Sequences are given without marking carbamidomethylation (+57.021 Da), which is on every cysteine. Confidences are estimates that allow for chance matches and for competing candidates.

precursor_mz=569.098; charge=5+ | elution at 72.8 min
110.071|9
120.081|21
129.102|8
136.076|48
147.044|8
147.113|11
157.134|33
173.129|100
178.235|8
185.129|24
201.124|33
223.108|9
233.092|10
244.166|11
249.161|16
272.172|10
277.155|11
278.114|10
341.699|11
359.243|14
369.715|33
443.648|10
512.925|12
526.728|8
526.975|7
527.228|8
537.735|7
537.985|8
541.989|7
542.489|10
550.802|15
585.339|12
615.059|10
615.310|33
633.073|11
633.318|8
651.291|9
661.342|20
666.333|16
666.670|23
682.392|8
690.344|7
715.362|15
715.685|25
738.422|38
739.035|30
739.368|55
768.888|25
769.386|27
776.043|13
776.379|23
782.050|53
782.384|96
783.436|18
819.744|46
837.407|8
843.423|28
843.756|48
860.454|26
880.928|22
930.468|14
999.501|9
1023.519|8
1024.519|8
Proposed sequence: SLLALEAFHVSHPCRQPDTPPELRA (99%)
Chemical formula: C125H197N37O37S
Matched intensity: 56%
Bond coverage: 15 of 24
Fragment assignments: 359.243 [y3], 585.339 [y5], 682.392 [y6], 341.699 [y6 2+], 783.436 [y7], 768.888 [y13 2+], 512.925 [y13 3+], 837.407 [y14 2+], 880.928 [y15 2+], 930.468 [y16 2+], 666.333 [y17 3+], 715.362 [y18 3+], 739.035 [y19 3+], 782.050 [y20 3+], 819.744 [y21 3+], 843.423 [y22 3+], 201.124 [b2], 173.129 [a2], 110.071 [Imm-H], 120.081 [Imm-F], 666.670 [y17 3+ iso1], 739.368 [y19 3+ iso1], 769.386 [y13 2+ iso1], 782.384 [y20 3+ iso1], 843.756 [y22 3+ iso1]

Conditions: The digesting enzyme was trypsin. Instrument: Orbitrap Fusion Lumos; fragmentation: HCD.